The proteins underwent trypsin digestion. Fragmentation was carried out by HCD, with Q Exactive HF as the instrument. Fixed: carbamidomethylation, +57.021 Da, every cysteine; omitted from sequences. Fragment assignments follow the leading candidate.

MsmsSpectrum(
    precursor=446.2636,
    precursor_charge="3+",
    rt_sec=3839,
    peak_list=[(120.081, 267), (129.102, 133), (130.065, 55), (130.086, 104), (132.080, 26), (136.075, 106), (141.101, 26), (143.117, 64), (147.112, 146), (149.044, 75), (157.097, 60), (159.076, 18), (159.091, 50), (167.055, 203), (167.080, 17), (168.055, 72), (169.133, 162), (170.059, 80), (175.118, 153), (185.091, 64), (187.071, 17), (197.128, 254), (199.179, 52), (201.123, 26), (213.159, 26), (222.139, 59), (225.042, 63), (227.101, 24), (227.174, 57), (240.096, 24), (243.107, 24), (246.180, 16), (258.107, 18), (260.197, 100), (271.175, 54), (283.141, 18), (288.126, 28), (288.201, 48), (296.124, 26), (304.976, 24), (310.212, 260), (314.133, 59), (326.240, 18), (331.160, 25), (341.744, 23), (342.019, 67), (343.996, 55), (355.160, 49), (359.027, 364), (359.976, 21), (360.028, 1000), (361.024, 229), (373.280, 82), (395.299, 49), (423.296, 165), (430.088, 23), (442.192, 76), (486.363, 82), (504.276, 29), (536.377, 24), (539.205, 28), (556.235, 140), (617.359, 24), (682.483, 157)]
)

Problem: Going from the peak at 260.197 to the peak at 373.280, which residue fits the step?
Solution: It works out to 113.083, which fits leucine or isoleucine (L/I) (residue mass 113.084).

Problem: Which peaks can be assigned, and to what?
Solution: 129.102: y1-H2O; 130.086: y1-NH3; 147.112: y1; 157.097: a2; 167.080: b2-H2O; 185.091: b2; 260.197: y2; 296.124: b3-H2O; 314.133: b3; 341.744: y6++; 373.280: y3; 442.192: b4; 486.363: y4; 539.205: b5-NH3; 556.235: b5; 682.483: y6

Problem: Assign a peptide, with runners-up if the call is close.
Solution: SPEQNVPVILLK (0.99)

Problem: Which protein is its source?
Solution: IQ calmodulin-binding motif-containing protein 1 (Iqcb1, Q8BP00), residues 20 to 31.

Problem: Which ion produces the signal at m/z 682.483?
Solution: The signal at m/z 682.483 corresponds to y6, namely the last 6 residues (PVILLK), charge 1+.